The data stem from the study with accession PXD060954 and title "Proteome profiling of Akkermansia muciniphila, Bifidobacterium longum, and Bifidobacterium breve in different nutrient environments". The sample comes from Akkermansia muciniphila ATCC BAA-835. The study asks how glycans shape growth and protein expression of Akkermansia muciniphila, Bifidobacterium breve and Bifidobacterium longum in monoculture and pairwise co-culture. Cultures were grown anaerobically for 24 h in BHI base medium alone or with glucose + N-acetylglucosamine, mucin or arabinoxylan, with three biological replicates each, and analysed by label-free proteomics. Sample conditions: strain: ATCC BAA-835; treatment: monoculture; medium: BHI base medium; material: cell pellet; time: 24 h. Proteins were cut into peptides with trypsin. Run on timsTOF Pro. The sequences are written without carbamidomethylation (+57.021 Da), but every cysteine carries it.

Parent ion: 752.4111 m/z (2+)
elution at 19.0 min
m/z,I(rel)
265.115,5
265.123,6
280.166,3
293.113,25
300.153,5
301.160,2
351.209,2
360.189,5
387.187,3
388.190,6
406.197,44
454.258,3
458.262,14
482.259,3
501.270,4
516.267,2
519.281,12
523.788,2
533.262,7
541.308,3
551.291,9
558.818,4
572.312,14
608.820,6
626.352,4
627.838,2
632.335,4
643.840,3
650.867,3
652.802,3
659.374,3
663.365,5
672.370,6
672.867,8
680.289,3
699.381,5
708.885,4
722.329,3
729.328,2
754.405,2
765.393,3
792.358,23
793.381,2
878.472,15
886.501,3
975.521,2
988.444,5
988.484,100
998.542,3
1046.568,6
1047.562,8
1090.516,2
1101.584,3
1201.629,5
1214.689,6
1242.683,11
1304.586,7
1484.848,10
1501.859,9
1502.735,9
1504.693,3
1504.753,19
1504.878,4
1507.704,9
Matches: {"ADISLQHLPAPVTAA": "99%"}
Modified residues: none
Calculated monoisotopic mass: 1502.8093 Da
Backbone bonds with an ion: 10 of 14
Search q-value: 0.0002
From protein: Putative beta-lactamase-inhibitor-like PepSY-like domain-containing protein (Amuc_0895, B2UQJ3)
Position in protein: 83-97
Neutral mass: 1502.808 Da
Specificity: one end was not made by the enzyme
Order not fixed by the main ion series: A1-D2, L5-H7
Annotation: 300.15 is b3; 387.19 is b4; 458.26 is y5; 482.26 is b5-H2O; 523.79 is b10^2; 572.31 is b11^2; 626.35 is y7; 650.87 is y13-NH3^2; 659.37 is y13^2; 663.37 is b13-H2O^2; 672.37 is b13^2; 672.87 is b13^2 iso1; 699.38 is b14-NH3^2; 765.39 is b7; 878.47 is b8; 975.52 is b9; 1046.57 is b10; 1214.69 is a12; 1242.68 is b12